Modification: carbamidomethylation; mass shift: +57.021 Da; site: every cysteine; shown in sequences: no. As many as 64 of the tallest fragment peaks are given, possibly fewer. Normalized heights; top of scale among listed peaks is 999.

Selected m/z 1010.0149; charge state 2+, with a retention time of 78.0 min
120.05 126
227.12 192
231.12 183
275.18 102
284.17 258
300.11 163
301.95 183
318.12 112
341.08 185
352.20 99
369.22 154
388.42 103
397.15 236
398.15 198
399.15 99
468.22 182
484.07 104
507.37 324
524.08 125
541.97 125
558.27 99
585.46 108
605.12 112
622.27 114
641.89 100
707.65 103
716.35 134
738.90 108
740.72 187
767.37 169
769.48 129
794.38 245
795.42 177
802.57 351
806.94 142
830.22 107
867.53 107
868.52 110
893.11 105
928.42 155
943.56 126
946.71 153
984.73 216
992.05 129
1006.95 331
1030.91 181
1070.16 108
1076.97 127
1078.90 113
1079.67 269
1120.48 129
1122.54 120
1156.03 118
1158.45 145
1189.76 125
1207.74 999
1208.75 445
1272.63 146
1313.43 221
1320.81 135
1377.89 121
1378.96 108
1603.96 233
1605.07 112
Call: TEANPEGLPIEVFDGFRK 0.99
Mods: none | Calculated monoisotopic mass: 2018.0109 Da | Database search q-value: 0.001 | Measured neutral mass: 2018.015 Da | Stretches of unproven order: T1-E2, A3-N4, P5-E6, P9-E11, G15-K18
Fragment assignments: 120.05: immonium F, 231.12: b2, 284.17: b3-H2O, 507.37: y4, 622.27: y5, 769.48: y6, 794.38: b8-H2O, 802.57: y14++, 868.52: y7, 1207.74: y10, 1208.75: y10 M+1, 1320.81: y11, 1377.89: y12, 1378.96: y12 M+1, 1603.96: y14, 1605.07: y14 M+1

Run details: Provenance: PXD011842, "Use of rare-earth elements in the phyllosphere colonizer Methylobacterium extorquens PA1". The sample derives from Methylorubrum extorquens PA1. The study examines how rare-earth elements such as La3+ regulate methanol dehydrogenases and other proteins in the phyllosphere bacterium Methylobacterium extorquens PA1. Proteomes of bacteria recovered from Arabidopsis thaliana leaves (in planta) were compared with those of bacteria grown on plates, and La3+-regulated proteins were identified in defined media. Conditions of this sample: strain: PA1; material: bacterial cells. Protease: trypsin. The instrument was Orbitrap Fusion, and the fragmentation method was HCD. Fragment tolerance: 0.5 m/z.